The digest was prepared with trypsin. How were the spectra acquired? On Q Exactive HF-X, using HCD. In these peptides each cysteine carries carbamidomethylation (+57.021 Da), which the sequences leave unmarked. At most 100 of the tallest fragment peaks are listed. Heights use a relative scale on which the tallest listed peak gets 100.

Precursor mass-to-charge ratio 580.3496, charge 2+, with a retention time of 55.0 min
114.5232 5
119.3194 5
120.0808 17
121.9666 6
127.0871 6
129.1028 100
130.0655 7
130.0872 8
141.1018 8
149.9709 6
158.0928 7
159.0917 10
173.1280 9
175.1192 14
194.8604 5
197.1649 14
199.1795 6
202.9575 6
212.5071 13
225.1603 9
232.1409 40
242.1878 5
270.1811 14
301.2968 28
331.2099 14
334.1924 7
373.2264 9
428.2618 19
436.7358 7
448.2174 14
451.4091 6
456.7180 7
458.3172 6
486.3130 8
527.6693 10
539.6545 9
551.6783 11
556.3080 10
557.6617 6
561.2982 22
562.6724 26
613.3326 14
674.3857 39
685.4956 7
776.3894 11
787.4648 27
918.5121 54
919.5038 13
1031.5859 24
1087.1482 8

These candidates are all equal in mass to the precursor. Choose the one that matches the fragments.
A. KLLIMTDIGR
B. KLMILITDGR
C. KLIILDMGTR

B: KLMILITDGR.

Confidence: confident, 99%
Fragment assignments: [(158.0928, "y1-NH3"), (175.1192, "y1"), (225.1603, "b2-NH3"), (232.1409, "y2"), (242.1878, "b2"), (373.2264, "b3"), (448.2174, "y4"), (458.3172, "a4"), (486.3130, "b4"), (561.2982, "y5"), (674.3857, "y6"), (787.4648, "y7"), (918.5121, "y8"), (1031.5859, "y9")]